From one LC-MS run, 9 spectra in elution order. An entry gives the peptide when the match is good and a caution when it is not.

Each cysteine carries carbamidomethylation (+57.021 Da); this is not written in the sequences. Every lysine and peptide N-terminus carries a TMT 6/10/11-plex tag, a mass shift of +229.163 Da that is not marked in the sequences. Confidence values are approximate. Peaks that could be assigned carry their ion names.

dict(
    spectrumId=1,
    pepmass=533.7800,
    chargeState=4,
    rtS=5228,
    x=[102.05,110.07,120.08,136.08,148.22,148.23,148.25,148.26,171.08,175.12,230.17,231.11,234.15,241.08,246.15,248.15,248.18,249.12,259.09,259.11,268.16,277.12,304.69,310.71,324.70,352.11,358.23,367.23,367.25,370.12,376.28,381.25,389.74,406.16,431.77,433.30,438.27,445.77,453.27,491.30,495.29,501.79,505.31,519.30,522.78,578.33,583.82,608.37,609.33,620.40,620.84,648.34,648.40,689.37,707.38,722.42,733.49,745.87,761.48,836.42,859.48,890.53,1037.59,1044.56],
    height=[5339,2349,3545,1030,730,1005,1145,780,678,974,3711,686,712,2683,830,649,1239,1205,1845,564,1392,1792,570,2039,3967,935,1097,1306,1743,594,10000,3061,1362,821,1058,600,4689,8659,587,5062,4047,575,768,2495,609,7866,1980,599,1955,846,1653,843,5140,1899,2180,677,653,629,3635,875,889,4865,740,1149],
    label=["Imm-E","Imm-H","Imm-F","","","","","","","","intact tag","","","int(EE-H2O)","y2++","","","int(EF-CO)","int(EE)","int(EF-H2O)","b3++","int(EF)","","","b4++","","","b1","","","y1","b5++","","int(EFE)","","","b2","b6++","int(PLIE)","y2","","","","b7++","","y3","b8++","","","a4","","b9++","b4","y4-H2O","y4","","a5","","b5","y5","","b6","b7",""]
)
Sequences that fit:
1. HAPLIEFEEEESDK picked at isotope +1: 0.99
Chemical formula: C89[13C]8H149N19[15N]2O32
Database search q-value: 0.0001

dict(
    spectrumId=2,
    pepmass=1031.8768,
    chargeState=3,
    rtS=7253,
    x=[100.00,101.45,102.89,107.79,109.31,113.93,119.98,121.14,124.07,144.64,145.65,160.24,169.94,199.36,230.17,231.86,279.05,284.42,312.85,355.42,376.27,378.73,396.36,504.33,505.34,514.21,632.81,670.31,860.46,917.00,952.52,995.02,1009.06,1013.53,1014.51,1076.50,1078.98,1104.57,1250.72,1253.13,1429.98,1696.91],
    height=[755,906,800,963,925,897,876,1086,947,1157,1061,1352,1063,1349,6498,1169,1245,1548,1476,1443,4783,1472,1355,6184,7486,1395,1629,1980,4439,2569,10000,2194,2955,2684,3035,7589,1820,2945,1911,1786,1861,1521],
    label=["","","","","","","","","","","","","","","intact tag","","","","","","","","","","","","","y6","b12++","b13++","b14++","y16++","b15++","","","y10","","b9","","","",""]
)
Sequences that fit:
1. SSSTGNLLDKEELALPPPDYGTSSR picked at isotope +1: 0.90
Chemical formula: C128[13C]8H220N32[15N]2O47
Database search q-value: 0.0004

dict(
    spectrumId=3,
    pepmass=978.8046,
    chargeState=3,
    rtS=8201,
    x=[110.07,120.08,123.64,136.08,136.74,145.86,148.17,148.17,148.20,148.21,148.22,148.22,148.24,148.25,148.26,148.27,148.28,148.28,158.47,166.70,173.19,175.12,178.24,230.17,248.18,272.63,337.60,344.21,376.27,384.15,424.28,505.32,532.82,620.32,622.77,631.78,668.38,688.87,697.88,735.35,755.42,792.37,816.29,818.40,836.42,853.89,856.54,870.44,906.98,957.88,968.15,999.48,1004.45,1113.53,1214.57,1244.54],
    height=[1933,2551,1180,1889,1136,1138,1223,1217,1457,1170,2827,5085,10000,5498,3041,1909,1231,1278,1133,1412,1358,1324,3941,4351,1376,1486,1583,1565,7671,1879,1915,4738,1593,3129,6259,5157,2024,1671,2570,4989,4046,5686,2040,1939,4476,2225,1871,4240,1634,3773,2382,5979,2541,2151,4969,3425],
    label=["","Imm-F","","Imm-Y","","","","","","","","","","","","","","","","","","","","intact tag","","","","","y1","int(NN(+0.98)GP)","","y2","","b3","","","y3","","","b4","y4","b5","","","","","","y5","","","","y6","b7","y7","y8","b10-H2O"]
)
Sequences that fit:
1. EFNN(+0.98)GPDGNSVFLVTNEDSYEK: 0.98
Chemical formula: C123[13C]8H194N28[15N]2O46
Mass error: -1.8 ppm
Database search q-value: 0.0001

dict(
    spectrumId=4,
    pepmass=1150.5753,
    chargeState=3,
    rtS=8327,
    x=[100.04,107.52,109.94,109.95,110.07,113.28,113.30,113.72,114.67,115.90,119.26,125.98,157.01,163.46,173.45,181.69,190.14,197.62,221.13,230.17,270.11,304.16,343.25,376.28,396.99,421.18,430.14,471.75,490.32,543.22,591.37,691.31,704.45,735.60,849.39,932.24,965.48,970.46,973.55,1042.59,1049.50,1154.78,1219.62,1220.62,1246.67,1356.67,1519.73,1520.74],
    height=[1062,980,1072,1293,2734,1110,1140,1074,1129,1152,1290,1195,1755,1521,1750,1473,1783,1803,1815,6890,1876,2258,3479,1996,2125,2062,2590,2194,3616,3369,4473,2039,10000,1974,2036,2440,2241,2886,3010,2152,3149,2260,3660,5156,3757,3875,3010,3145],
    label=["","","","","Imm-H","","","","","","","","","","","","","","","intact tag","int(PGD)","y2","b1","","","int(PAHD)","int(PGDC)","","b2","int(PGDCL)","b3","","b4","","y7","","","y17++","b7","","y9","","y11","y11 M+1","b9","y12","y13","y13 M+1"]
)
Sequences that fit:
1. IFTLPGDCLVYPAHDYHGLTVSTVEEER picked at isotope +2: 0.90
Chemical formula: C152[13C]4H236N37[15N]O48S
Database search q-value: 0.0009

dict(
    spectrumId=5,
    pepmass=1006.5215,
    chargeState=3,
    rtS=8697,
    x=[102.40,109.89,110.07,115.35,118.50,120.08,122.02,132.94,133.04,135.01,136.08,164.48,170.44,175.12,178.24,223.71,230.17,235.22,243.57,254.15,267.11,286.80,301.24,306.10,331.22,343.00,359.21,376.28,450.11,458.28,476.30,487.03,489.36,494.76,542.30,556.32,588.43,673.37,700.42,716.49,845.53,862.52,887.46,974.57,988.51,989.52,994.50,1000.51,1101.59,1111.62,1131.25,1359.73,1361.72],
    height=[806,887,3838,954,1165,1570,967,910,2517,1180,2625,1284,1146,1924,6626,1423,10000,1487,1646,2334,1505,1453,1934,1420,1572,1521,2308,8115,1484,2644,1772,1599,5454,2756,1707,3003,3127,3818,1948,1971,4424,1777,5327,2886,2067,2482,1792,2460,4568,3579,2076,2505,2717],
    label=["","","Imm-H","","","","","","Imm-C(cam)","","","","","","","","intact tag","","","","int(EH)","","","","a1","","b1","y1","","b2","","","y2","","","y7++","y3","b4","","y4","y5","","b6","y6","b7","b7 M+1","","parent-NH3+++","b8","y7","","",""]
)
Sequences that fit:
1. EVSQVDTICECLLEHEEQVLK picked at isotope +1: 0.99
Chemical formula: C123[13C]8H216N30[15N]2O44S2
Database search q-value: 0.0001

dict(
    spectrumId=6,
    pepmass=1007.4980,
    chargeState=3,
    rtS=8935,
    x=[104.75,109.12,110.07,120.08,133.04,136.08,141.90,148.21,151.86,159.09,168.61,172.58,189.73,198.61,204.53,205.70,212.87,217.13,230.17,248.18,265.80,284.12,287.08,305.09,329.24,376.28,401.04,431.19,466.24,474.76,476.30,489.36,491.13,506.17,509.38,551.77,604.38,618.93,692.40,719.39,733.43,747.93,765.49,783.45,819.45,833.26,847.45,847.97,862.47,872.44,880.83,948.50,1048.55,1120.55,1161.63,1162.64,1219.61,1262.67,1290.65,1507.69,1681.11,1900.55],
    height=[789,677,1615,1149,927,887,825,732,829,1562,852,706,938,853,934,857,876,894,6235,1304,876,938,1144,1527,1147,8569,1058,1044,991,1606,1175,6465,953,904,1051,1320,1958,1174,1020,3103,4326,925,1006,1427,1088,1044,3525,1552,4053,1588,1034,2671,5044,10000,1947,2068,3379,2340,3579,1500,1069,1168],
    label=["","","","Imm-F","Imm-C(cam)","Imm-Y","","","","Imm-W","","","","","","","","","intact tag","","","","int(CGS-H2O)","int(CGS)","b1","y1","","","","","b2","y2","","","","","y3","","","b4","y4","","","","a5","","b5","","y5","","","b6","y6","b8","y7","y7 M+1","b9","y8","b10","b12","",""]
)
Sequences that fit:
1. VFQN(+0.98)QTGDVACGSYTLWEEDLK picked at isotope +1: 0.75
2. VFQ(+0.98)NQTGDVACGSYTLWEEDLK picked at isotope +1: 0.15

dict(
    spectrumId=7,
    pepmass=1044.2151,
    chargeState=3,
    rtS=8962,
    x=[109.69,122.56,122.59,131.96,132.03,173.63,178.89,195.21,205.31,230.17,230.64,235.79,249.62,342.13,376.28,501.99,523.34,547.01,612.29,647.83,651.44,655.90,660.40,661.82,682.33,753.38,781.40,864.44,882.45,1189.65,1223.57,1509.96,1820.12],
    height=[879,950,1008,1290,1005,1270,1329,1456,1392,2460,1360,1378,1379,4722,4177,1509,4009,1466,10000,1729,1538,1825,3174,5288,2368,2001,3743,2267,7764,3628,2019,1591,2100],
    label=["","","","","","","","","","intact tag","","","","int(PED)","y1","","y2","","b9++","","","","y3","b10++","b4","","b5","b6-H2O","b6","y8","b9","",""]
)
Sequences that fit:
1. HGEEVTPEDVLSAAIYPDVFAHFK picked at isotope +1: 0.90
Chemical formula: C139[13C]8H219N31[15N]2O42
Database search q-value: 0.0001

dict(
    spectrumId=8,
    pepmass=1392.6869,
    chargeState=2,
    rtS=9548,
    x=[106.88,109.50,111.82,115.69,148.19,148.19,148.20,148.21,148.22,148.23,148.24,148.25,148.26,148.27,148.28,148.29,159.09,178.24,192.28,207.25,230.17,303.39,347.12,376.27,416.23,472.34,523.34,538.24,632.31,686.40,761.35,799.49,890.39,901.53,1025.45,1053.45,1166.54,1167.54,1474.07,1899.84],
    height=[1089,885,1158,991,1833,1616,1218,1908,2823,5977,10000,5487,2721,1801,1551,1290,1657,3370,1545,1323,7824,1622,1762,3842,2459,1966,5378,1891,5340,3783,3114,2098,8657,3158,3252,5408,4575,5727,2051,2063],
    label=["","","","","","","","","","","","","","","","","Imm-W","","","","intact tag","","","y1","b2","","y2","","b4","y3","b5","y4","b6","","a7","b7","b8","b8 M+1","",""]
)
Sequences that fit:
1. GETDEEYLWCIEQTLYFK picked at isotope +2: 0.95
Chemical formula: C122[13C]8H190N24[15N]2O39S
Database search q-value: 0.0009

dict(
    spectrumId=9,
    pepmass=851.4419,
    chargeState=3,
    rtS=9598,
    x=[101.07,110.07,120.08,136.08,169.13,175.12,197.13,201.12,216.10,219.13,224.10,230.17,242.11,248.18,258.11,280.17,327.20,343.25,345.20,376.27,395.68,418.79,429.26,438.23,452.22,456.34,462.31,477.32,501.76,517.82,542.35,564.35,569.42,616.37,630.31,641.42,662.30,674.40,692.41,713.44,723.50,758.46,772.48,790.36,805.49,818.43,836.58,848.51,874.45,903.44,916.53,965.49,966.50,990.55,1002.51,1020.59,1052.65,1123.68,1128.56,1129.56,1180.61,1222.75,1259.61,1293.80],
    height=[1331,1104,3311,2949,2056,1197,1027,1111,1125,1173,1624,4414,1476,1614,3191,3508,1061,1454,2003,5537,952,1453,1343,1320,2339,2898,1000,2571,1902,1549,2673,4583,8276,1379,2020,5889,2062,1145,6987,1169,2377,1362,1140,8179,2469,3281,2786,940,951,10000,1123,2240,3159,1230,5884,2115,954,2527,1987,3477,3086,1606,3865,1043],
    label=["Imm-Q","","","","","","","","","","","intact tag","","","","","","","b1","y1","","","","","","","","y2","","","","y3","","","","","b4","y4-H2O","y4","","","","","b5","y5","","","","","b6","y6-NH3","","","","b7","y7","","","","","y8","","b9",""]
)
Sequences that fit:
1. N(+0.98)MADQIVQEICSQIQSTK: 0.99
Chemical formula: C101[13C]8H184N26[15N]2O37S2
Mass error: +0.4 ppm
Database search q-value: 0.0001

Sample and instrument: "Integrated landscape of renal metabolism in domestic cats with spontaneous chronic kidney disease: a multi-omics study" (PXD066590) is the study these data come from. Taxon: Felis catus. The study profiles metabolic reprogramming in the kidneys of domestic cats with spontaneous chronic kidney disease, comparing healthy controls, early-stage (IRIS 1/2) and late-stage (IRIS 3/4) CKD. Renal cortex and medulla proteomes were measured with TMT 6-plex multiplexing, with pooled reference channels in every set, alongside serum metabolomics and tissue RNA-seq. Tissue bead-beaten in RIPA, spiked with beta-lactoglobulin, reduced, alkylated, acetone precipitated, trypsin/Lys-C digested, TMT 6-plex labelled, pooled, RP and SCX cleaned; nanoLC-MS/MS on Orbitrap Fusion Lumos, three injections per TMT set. Conditions of this sample: material: kidney cortex. Proteins were digested with trypsin. MS used: Orbitrap Fusion Lumos.